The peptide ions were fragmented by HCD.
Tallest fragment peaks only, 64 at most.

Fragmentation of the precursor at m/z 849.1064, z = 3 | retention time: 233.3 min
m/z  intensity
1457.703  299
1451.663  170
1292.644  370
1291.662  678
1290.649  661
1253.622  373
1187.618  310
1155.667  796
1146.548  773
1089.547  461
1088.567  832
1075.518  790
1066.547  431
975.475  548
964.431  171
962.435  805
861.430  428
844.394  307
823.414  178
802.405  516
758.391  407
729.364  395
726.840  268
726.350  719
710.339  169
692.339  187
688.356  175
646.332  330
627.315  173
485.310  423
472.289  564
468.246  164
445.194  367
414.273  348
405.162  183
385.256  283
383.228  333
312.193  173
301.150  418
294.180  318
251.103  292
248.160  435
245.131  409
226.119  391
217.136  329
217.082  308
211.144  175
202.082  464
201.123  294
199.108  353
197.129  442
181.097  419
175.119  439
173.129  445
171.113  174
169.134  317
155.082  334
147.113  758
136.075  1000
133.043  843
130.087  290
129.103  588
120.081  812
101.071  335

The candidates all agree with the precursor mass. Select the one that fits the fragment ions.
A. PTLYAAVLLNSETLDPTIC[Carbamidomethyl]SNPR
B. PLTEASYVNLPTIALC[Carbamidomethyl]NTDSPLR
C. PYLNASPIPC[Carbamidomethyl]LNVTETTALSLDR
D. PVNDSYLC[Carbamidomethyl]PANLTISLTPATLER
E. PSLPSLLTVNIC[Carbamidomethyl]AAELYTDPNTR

B = PLTEASYVNLPTIALC[Carbamidomethyl]NTDSPLR. Per candidate, the matched b and y ions number 3 for A, 14 for B, 1 for C, 2 for D and 1 for E.

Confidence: confident
Peak annotations: 133.043 immonium C(cam), 136.075 immonium Y, 175.119 y1, 211.144 b2, 294.180 b3-18, 312.193 b3, 383.228 internal PTIA, 385.256 y3, 472.289 y4, 688.356 y6, 729.364 y13(2+), 802.405 y7, 861.430 b8, 962.435 y8, 975.475 b9, 1075.518 y9, 1088.567 b10, 1146.548 y10